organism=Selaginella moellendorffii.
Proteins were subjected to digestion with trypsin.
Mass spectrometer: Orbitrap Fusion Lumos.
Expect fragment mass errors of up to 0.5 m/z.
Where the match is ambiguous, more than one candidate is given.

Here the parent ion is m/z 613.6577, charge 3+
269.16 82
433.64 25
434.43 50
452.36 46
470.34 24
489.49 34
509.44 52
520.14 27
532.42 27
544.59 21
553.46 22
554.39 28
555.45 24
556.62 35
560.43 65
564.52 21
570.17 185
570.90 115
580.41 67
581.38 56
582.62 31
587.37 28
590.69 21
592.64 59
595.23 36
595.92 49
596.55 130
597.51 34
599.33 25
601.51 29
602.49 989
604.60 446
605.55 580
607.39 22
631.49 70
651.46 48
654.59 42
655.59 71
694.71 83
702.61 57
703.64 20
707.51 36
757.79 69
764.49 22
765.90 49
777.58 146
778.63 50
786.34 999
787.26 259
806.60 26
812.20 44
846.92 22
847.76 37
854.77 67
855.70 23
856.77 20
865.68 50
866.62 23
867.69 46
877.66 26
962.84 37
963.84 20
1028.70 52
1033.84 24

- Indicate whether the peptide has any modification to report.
  No reportable modification.

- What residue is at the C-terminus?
  It is lysine (K).

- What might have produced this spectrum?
  MHGGGPAVVAGKPLDAAYK, high

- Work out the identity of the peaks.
  b2 or b6++ 269.16, y4 452.36, y18+++ 570.17, b15++ 694.71, y7 or y17-NH3++ 777.58, y17++ 786.34

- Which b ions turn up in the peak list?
  b15.

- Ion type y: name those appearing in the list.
  y4, y17 and y18.

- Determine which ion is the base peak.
  The peak at m/z 786.34 is assigned to y17++, which represents the last 17 residues (GGGPAVVAGKPLDAAYK), charge 2+.